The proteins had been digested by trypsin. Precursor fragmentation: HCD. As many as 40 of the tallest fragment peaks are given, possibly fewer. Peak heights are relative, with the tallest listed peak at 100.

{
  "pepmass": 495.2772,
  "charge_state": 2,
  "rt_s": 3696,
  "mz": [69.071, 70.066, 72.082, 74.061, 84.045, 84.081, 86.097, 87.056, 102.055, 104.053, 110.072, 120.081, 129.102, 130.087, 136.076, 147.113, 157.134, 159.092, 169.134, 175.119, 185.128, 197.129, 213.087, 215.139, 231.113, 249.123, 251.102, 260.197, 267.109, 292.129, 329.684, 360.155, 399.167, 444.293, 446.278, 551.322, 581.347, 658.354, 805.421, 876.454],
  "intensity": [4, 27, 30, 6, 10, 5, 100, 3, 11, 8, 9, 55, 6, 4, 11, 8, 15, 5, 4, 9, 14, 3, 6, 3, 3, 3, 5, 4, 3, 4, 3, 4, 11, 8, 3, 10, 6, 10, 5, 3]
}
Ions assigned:
m/z 147.113: y1
m/z 260.197: y2
m/z 446.278: y3
m/z 658.354: y5
m/z 329.684: y5²⁺
m/z 805.421: y6
m/z 876.454: y7
m/z 185.128: b2
m/z 129.102: y1-H2O
m/z 130.087: y1-NH3
m/z 157.134: a2
m/z 213.087: internal PD
m/z 360.155: internal FPD
m/z 399.167: internal PDW
m/z 70.066: immonium P
m/z 84.081: immonium K-NH3
m/z 86.097: immonium L/I
m/z 120.081: immonium F
m/z 159.092: immonium W
Proposed peptide: IAFPDWIK
Confidence: 99%
Runners-up: none found
Mods: none; Molecular formula: C50H72N10O11; Calculated monoisotopic mass: 988.5382 Da; Error: +1.7 ppm; Bonds covered: 6 of 7; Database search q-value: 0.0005; Precursor neutral mass: 988.540 Da; Cleavage: one end was not made by the enzyme; Residues the ladder does not order: P4-D5